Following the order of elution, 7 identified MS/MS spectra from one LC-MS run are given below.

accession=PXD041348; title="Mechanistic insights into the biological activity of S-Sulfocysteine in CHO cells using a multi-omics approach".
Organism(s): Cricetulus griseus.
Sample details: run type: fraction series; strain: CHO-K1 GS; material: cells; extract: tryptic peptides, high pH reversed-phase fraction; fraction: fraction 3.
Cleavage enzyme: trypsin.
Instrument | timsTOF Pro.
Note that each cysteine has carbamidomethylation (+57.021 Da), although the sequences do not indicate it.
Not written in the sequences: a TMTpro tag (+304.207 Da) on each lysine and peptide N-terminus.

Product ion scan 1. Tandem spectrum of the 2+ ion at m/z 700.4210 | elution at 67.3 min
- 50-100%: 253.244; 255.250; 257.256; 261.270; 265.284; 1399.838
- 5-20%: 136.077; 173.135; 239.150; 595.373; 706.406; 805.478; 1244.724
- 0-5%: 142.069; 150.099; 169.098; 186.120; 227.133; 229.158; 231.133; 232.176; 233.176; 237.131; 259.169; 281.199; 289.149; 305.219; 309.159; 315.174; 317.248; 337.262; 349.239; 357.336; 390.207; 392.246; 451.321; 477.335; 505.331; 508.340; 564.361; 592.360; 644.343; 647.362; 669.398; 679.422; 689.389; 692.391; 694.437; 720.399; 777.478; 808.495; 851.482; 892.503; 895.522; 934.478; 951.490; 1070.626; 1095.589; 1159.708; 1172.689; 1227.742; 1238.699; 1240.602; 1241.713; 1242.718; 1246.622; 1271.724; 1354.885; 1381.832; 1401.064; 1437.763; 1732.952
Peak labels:
y1 +K 451.32
y2 +G 508.34
y3 +S 595.37
y4 +V 694.44
y5 +N 808.50
y6 +S 895.52
b1 +S 392.25
b2 +I 505.33
b3 +S 592.36
b4 +N 706.41
b5 +V 805.48
b6 +S 892.50
b4-NH3 689.39
a2 477.34
a3 564.36
a5 777.48
parent 1399.84
First choice: SISNVSGK (90%)
Chemical formula: C48[13C]14H108N12[15N]4O19; Precursor error: -3.8 ppm; Cleavages seen: 7 of 7; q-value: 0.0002; Measured neutral mass: 1398.827 Da; Order not shown by the fragments: none

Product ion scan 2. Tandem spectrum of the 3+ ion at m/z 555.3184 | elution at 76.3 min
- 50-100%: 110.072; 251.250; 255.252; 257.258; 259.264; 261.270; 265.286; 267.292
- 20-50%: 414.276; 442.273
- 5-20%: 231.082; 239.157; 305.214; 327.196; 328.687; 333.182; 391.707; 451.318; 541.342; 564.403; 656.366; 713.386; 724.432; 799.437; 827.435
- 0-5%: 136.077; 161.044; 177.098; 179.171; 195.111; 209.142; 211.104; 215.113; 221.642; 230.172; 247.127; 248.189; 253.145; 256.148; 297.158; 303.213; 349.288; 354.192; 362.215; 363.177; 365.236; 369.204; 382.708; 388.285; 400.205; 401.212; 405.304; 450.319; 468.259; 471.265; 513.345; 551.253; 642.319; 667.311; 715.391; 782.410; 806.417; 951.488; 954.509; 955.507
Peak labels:
y1 +K 451.32
y2 +I 564.40
y3 +C 724.43
b1 +H 442.27
b1(2+) 221.64
b2 +V 541.34
b3 +D 656.37
b3(2+) 328.69
b4 +G 713.39
b5 +N 827.44
a1 414.28
a2 513.35
a5 799.44
imm(H) 110.07
intact tag 305.21
First choice: HVDGNLCIK (99%)
Chemical formula: C60[13C]14H124N16[15N]4O20S; Precursor error: -2.3 ppm; Cleavages seen: 8 of 8; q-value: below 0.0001; Measured neutral mass: 1662.933 Da; Order not shown by the fragments: none

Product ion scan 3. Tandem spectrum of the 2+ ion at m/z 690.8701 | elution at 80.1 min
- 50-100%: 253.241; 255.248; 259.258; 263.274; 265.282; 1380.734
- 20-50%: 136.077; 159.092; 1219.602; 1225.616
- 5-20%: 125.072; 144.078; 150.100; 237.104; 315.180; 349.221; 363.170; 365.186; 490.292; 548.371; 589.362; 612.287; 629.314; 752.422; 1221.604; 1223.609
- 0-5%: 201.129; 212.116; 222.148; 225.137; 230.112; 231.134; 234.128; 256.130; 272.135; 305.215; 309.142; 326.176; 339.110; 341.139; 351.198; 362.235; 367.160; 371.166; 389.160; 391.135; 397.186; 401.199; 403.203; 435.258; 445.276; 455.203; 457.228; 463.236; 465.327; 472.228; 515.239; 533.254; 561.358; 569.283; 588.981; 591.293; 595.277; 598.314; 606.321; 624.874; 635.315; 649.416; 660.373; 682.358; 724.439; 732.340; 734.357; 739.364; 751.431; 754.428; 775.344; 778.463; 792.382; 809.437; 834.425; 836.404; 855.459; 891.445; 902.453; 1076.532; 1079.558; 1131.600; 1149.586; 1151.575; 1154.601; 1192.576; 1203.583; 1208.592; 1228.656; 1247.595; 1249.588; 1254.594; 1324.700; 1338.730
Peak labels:
y5 629.31
y6 +Y 792.38
y7 +V 891.45
b1 +G 362.24
b2 +Q 490.29
b3 +V 589.36
b4 +Y 752.42
y2-NH3 272.14
y4-NH3 515.24
y5-NH3 612.29
y6-NH3 775.34
parent-NH3(2+) 682.36
parent 1380.73
imm(Y) 136.08
imm(W) 159.09
intact tag 305.22
First choice: GQVYPWGNR (90%)
Chemical formula: C57[13C]7H94N16[15N]2O16; Precursor error: -1.0 ppm; Cleavages seen: 4 of 8; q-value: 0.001; Measured neutral mass: 1379.726 Da; Order not shown by the fragments: P5-R9

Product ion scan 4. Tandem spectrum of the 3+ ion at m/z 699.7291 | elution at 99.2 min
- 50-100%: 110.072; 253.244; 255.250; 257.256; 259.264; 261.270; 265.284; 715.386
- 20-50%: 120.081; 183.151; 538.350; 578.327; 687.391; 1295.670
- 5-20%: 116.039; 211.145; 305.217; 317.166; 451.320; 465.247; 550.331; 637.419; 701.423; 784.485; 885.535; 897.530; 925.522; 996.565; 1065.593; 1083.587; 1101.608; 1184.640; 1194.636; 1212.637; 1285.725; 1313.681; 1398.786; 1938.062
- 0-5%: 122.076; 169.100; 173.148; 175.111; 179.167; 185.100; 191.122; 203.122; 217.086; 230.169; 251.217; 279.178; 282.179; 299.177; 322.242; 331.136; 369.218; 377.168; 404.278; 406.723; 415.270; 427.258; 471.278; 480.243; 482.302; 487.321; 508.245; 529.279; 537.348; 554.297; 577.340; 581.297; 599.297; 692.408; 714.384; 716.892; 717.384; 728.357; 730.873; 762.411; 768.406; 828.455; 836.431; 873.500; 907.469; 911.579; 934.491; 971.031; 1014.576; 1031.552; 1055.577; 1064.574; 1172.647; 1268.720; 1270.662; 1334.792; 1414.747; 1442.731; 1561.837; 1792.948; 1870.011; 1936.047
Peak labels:
y1 +K 451.32
y2 +S 538.35
y3 +V 637.42
y4 +F 784.49
y5 +T 885.54
y6 +E 1014.58
y7 +S 1101.61
y8 +A 1172.65
y9 +L 1285.73
b1 +C 465.25
b2 +L 578.33
b3 +H 715.39
b4(2+) +P 406.72
b5 +L 925.52
b6 +A 996.57
b7 +S 1083.59
b8 +E 1212.64
b9 +T 1313.68
b10(2+) +F 730.87
b9-H2O 1295.67
b10-H2O 1442.73
a2 550.33
a3 687.39
a5 897.53
a8 1184.64
PLA internal 282.18
imm(H) 110.07
imm(F) 120.08
First choice: CLHPLASETFVSK (99%)
Chemical formula: C82[13C]14H155N19[15N]4O26S; Precursor error: +3.3 ppm; Cleavages seen: 12 of 12; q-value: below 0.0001; Measured neutral mass: 2096.165 Da; Order not shown by the fragments: none

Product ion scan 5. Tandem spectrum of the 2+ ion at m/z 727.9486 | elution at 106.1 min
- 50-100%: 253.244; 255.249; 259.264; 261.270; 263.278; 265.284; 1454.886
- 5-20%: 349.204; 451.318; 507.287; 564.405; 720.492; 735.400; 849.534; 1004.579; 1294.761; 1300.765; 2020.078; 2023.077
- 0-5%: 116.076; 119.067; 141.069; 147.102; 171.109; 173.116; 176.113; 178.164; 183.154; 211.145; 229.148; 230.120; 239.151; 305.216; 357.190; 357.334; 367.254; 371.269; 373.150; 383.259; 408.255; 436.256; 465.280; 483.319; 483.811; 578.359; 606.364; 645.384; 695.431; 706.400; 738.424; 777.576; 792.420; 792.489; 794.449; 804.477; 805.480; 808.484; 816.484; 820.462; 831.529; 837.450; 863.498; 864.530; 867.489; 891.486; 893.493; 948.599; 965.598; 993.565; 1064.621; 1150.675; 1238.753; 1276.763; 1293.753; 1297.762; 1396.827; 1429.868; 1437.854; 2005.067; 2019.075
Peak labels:
y1 +K 451.32
y2 +L 564.41
y4 +GV 720.49
y5 +E 849.53
y6 +V 948.60
b1 +M 436.26
b2 +A 507.29
b3 +V 606.36
b4 +E 735.40
b5 +G 792.42
b6 +V 891.49
b7 +L 1004.58
y5-H2O 831.53
a1 408.26
a3 578.36
a6 863.50
parent 1454.89
intact tag 305.22
First choice: MAVEGVLK (90%)
Chemical formula: C53[13C]14H117N11[15N]4O17S; Precursor error: +0.2 ppm; Cleavages seen: 7 of 7; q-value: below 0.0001; Measured neutral mass: 1453.883 Da; Order not shown by the fragments: none

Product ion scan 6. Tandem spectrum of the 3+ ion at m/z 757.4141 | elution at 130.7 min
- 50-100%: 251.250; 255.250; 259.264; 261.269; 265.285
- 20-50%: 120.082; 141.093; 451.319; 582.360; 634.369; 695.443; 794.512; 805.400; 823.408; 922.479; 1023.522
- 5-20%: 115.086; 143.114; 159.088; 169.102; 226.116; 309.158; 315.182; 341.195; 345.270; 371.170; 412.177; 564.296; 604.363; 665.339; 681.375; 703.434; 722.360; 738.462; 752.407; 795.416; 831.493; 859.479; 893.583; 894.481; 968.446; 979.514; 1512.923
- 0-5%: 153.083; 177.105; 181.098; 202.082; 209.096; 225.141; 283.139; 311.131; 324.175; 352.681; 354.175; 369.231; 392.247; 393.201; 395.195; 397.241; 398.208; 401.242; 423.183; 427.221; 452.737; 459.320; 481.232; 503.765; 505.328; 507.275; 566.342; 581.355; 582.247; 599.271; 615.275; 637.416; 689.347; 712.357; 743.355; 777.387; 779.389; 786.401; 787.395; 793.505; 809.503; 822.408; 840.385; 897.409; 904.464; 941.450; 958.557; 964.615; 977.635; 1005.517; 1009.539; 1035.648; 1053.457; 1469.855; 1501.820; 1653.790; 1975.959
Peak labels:
y1 +K 451.32
y2 +D 566.34
y3 +D 681.38
y3(2+) 341.20
y4 +A 752.41
y7 +SGL 1009.54
b1 +S 392.25
b2 +I 505.33
b3 +E 634.37
b5 +PQ 859.48
b6 +V 958.56
b12-NH3 1501.82
imm(F) 120.08
First choice: SIEPQVVGFSGLADDK (90%)
Chemical formula: C89[13C]14H166N20[15N]4O32; Precursor error: -10.8 ppm; Cleavages seen: 10 of 15; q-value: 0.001; Measured neutral mass: 2269.220 Da; Order not shown by the fragments: P4-Q5, V7-F9, S10-L12

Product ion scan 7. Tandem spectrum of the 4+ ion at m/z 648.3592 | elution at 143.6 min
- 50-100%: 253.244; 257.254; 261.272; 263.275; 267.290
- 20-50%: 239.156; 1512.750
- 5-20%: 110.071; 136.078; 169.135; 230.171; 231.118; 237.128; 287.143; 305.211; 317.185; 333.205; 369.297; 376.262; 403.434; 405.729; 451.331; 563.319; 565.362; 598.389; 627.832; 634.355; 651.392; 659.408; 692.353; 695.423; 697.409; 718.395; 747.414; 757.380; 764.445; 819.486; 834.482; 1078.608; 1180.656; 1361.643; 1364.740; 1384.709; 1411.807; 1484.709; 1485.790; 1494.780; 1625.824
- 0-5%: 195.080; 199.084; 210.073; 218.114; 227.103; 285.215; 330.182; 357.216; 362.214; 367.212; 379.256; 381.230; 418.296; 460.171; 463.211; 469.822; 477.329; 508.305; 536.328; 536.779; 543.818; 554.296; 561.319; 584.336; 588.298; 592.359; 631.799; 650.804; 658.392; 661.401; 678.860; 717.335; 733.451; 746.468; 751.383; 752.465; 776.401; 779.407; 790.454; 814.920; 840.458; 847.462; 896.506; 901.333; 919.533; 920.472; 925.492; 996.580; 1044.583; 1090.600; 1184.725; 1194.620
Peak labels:
y2 +NK 565.36
y12(2+) 840.46
b3 +FRS 695.42
b4(2+) +D 405.73
b7(2+) +TIT 563.32
b8(2+) +E 627.83
b9(2+) +E 692.35
b10 +E 1512.75
b11 +L 1625.82
First choice: FRSDTITEEELVGLMNK (90%)
Chemical formula: C101[13C]14H190N24[15N]4O36S; Precursor error: +4.1 ppm; Cleavages seen: 9 of 16; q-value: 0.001; Measured neutral mass: 2589.408 Da; Order not shown by the fragments: F1-S3, I6-T7, V12-M15, N16-K17